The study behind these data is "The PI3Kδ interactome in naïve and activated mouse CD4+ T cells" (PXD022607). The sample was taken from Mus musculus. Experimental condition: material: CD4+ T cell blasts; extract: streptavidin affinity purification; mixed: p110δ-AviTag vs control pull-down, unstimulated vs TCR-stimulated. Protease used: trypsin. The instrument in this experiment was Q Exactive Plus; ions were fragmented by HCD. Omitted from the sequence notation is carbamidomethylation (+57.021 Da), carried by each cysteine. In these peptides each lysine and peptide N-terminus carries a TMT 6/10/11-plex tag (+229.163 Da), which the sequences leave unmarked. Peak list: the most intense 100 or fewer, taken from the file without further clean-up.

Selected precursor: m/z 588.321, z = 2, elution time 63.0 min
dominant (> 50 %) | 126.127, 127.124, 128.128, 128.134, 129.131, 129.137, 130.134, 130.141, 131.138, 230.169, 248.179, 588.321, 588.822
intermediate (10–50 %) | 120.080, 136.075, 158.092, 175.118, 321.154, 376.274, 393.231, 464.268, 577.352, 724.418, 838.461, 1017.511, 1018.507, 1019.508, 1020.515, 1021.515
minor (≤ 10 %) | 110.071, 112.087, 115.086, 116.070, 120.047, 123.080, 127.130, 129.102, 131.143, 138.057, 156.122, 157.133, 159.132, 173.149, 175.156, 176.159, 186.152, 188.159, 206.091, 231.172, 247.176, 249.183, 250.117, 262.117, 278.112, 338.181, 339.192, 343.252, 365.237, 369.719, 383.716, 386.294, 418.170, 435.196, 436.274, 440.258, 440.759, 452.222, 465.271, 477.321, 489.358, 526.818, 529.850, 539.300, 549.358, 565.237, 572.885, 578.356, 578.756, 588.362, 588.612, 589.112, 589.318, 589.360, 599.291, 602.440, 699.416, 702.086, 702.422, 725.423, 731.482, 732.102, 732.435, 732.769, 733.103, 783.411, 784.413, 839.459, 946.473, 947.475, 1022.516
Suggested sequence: YAIFNYR
Probability correct: 0.99
Alternative assignments: -
PTMs: only the fixed ones | Monoisotopic mass: 1174.6338 Da | Share of listed intensity explained: 73% | Backbone bonds with an ion: 6 of 6 | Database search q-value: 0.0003 | Species: Mus musculus | Neutral mass: 1174.627 Da
Ions assigned:
112.09 → imm R-NH3
120.08 → imm F
126.13 → reporter ion
127.12 → reporter ion
127.13 → reporter ion
128.13 → reporter ion
128.13 → reporter ion
129.13 → reporter ion
129.14 → reporter ion
130.13 → reporter ion
130.14 → reporter ion
131.14 → reporter ion
131.14 → reporter ion
136.08 → imm Y
158.09 → y1-NH3+
175.12 → y1+
230.17 → whole tag
231.17 → whole tag isotope
321.15 → y2-NH3+
338.18 → y2+
365.24 → a1+
393.23 → b1+
435.20 → y3-NH3+
436.27 → a2+
452.22 → y3+
464.27 → b2+
465.27 → b2+ isotope
549.36 → a3+
577.35 → b3+
578.36 → b3+ isotope
588.32 → prec++
588.82 → prec++ isotope
589.32 → prec++ 2nd isotope
599.29 → y4+
724.42 → b4+
725.42 → b4+ isotope
783.41 → y6+
784.41 → y6+ isotope
838.46 → b5+
839.46 → b5+ isotope